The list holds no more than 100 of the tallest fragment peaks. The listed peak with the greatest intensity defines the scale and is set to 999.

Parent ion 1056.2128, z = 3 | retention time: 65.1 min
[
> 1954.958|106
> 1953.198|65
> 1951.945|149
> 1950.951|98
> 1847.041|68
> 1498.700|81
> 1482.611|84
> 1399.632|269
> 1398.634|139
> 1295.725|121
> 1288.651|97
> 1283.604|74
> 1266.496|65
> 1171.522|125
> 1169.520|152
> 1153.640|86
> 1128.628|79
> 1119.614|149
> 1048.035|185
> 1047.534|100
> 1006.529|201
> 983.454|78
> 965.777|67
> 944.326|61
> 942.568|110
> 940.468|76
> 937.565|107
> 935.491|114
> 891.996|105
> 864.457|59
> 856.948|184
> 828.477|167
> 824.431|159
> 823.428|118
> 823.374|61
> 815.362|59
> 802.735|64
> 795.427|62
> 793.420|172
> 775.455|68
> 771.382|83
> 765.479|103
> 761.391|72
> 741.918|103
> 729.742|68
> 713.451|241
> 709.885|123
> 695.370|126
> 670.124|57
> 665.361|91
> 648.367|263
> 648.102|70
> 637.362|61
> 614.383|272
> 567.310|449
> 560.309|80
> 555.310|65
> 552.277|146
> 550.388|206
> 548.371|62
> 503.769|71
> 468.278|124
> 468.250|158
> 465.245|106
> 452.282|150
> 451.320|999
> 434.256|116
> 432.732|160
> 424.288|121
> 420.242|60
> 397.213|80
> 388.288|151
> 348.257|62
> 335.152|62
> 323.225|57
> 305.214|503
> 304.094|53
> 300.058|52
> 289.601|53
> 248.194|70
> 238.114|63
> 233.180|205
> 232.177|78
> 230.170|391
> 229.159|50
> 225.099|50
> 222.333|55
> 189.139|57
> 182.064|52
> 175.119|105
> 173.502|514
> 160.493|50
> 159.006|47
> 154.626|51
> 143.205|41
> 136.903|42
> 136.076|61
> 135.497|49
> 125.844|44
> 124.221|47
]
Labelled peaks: y1+ (451.320); y2+ (550.388); y4+ (765.479); y6+ (937.565); y8+ (1153.640); y10++ (709.885); b1+ (465.245); b2+ (552.277); b3+ (665.361); b4+ (793.420); b5+ (864.457); b6+ (935.491); b7+ (1006.529); b8+ (1119.614); a3+ (637.362); whole tag (305.214)
Sequence: (+304.21)-C(+57.02)SLQAAAILDANESHQTDTASQVK(+304.21) (confident)
Modified residues: a TMTpro tag on the N-terminus, carbamidomethylation on C1 and a TMTpro tag on K24; Elemental formula: C120[13C]14H222N34[15N]4O47S; Calculated monoisotopic mass: 3165.6221 Da; Precursor error: -1.8 ppm; Matched intensity: 26%; Bonds covered: 14 of 23; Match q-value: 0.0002; Taxon: Rattus norvegicus; Measured neutral mass: 3165.617 Da; Stretches of unproven order: L9-S14, H15-Q16, T17-D18, T19-A20, S21-Q22

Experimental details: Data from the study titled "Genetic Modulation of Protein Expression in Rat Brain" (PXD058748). The biological source of the sample is Rattus norvegicus. Sample conditions: material: whole brain. Proteolysis: trypsin. The fragmentation method was HCD, and the measurements were made on Orbitrap Fusion.